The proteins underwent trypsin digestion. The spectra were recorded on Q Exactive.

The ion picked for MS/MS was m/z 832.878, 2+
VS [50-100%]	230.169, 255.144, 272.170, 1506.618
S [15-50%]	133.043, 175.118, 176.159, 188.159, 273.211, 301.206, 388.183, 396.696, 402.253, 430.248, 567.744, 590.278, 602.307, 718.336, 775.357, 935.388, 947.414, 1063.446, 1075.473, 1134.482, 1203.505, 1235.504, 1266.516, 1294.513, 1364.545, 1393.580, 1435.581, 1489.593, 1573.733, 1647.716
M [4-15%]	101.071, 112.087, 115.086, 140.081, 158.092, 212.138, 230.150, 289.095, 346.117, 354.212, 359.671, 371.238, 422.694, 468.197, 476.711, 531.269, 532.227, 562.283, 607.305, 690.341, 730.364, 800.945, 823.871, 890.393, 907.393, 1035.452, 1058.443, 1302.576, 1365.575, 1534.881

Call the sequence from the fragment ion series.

Precursor m/z = 832.878, charge = 2+, neutral mass = 1663.741 Da.

In the y series, reading runs from the C-terminus and begins at water plus a proton (19.018):
y1 175.118: +156.100 = R
y2 272.170: +97.052 = P
y3 371.238: +99.068 = V
y4 531.269: +160.031 = C(+57.02)
y5 602.307: +71.038 = A
y6 730.364: +128.057 = Q
y7 890.393: +160.029 = C(+57.02)
y8 947.414: +57.021 = G
y9 1075.473: +128.059 = Q
y10 1235.504: +160.031 = C(+57.02)
y11 1364.545: +129.041 = E
Beyond the last y ion, up to the whole peptide (MH+): 300.20 = A with the terminal +229.16

b ions read from the N-terminal end; the starting point is a proton (1.007):
b1 301.206: +300.199 = A with the terminal +229.16
b2 430.248: +129.042 = E
b3 590.278: +160.030 = C(+57.02)
b4 718.336: +128.058 = Q
b5 775.357: +57.021 = G
b6 935.388: +160.031 = C(+57.02)
b7 1063.446: +128.058 = Q
b8 1134.482: +71.036 = A
b9 1294.513: +160.031 = C(+57.02)
b10 1393.580: +99.067 = V
What remains between the final b ion and the whole peptide (MH+, less water)? 253.16 = a gap (could be P + R, in either order)

Matched to (+229.16)-AEC(+57.02)QGC(+57.02)QAC(+57.02)VPR, 1663.743 Da calc.

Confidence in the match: almost certain, 99%
Marked peaks: 101.071 -> Q immonium | 112.087 -> R-NH3 immonium | 133.043 -> C(cam) immonium | 158.092 -> y1-NH3 | 175.118 -> y1 | 230.169 -> cleaved tag | 255.144 -> y2-NH3 | 272.170 -> y2 | 273.211 -> a1 | 289.095 -> int C(+57.02)Q | 301.206 -> b1 | 346.117 -> int C(+57.02)QG | 354.212 -> y3-NH3 | 371.238 -> y3 | 402.253 -> a2 | 430.248 -> b2 | 531.269 -> y4 | 562.283 -> a3 | 590.278 -> b3 | 602.307 -> y5 | 690.341 -> a4 | 718.336 -> b4 | 730.364 -> y6 | 775.357 -> b5 | 823.871 -> precursor-H2O^2 | 890.393 -> y7 | 907.393 -> a6 | 935.388 -> b6 | 947.414 -> y8 | 1035.452 -> a7 | 1058.443 -> y9-NH3 | 1063.446 -> b7 | 1075.473 -> y9 | 1134.482 -> b8 | 1235.504 -> y10 | 1266.516 -> a9 | 1294.513 -> b9 | 1364.545 -> y11 | 1393.580 -> b10